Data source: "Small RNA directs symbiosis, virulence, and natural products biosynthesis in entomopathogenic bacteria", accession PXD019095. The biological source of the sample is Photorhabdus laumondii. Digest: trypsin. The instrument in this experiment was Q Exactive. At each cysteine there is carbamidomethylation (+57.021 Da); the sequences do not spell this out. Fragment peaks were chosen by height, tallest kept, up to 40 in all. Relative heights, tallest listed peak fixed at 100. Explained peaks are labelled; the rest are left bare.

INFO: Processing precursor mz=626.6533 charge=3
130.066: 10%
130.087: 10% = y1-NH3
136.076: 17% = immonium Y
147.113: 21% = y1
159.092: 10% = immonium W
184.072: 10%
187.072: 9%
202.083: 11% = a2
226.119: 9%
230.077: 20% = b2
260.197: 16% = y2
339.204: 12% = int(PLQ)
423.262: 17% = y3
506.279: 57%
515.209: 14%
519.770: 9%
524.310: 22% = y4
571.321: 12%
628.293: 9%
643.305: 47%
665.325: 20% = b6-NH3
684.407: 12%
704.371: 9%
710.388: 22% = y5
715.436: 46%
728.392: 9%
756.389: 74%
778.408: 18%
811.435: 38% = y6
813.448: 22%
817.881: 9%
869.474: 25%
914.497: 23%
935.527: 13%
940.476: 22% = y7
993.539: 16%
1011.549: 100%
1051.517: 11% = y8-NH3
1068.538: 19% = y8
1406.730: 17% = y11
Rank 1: NDNKPLQQETWTYLK
How sure: firm
Molecular formula: C84H128N22O27
Mass error: +3.3 ppm
Share of listed intensity explained: 35%
Bonds covered: 10 of 14
Organism: Photorhabdus laumondii
Measured neutral mass: 1876.938 Da
Probable second peptide in the scan: IKDGGGDILPTELSHISK (3+), giving 571.32 y5, 643.31 b7, 684.41 y6, 756.39 b8, 813.45 y7, 869.47 b9, 914.50 y8, 1011.55 y9